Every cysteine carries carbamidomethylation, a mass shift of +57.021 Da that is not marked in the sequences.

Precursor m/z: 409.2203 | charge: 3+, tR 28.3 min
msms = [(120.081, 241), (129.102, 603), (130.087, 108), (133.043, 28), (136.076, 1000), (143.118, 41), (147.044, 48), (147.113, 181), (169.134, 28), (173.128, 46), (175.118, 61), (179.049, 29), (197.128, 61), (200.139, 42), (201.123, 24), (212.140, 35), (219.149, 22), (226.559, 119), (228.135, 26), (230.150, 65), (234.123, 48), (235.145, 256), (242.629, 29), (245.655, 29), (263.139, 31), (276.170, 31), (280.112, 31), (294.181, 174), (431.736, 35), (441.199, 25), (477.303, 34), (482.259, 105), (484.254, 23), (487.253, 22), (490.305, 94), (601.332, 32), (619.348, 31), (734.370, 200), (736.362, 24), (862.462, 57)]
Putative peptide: YVTKDEPVFK (secure)
Mods: none | Theoretical neutral mass: 1224.6390 Da | Backbone bonds with an ion: 8 of 9 | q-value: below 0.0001 | Protein: 3-hydroxyacyl-[acyl-carrier-protein] dehydratase (Ferpe_0890, H9UBV9) | Protein positions: 50-59 | Protein's organism: Fervidobacterium pennivorans | Order not fixed by the main ion series: Y1-V2
Identified fragments: 136.076 [Imm-Y] | 129.102 [y1-H2O] | 235.145 [a2] | 120.081 [Imm-F] | 734.370 [y6] | 147.113 [y1] | 294.181 [y2] | 130.087 [y1-NH3] | 482.259 [y8++] | 490.305 [y4] | 230.150 [TK internal] | 197.128 [y3++] | 862.462 [y7] | 173.128 [VT-CO internal] | 212.140 [TK-H2O internal] | 431.736 [y7++] | 601.332 [y5-H2O] | 619.348 [y5] | 263.139 [b2] | 276.170 [y2-H2O] | 245.655 [y4++] | 441.199 [DEPV internal] | 201.123 [VT internal]

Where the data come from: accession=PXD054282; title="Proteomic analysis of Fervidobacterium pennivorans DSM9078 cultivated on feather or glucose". The material is from Fervidobacterium pennivorans DSM 9078. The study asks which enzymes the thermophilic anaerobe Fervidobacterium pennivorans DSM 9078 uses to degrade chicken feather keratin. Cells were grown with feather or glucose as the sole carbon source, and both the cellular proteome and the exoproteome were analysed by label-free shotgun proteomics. Sample conditions: strain: DSM 9078; genome: CP003260. Digestion of the proteins employed trypsin. Note that the instrument was Orbitrap Exploris 480.